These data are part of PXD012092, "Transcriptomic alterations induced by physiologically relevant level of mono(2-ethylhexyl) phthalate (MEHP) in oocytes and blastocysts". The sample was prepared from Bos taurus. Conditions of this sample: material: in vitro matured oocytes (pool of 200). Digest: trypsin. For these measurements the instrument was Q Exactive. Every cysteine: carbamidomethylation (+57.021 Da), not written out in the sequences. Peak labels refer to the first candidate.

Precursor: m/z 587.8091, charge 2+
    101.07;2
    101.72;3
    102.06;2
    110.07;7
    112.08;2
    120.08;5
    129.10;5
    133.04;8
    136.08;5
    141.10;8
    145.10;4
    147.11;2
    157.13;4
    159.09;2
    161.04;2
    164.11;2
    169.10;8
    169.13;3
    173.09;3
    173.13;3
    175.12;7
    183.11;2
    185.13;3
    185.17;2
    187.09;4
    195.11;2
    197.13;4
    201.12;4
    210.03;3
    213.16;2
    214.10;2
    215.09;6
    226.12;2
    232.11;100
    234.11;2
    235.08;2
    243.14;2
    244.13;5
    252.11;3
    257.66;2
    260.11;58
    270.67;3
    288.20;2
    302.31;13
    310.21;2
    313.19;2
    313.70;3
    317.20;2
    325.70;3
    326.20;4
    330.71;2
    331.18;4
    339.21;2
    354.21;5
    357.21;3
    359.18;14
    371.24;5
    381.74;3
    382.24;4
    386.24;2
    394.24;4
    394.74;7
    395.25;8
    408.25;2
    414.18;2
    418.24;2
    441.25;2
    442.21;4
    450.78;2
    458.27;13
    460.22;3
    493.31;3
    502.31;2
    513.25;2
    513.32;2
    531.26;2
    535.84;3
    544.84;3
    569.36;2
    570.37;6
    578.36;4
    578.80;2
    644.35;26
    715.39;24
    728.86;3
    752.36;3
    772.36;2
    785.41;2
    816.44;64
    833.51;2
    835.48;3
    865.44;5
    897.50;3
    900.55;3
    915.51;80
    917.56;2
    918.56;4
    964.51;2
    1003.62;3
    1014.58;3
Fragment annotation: a1 133.04, internal TA-CO 145.10, Imm-W 159.09, internal PV-CO 169.13, internal TA 173.09, internal VT-CO 173.13, y1 175.12, internal VT-H2O 183.11, internal PV 197.13, internal VT 201.12, a2 232.11, b2 260.11, a3 331.18, y3-NH3 354.21, b3 359.18, y3 371.24, y4-NH3 441.25, b4-H2O 442.21, y4 458.27, b4 460.22, b5-H2O 513.25, b5 531.26, parent-H2O^2 578.80, y5 644.35, y6 715.39, y7 816.44, y8-H2O 897.50, y8 915.51, y9 1014.58
Candidate: CVVTAWSPVR
Reliability: 99%
Close rivals: none in contention
Modifications: only the fixed ones
Elemental formula: C52H83N15O14S
Theoretical neutral mass: 1173.5965 Da
Mass error: +6.1 ppm
Cleavages seen: 8 of 9
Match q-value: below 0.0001
Source protein: Prostaglandin F2 receptor negative regulator (PTGFRN, F1MT41)
Residues: 655-664
Species: Bos taurus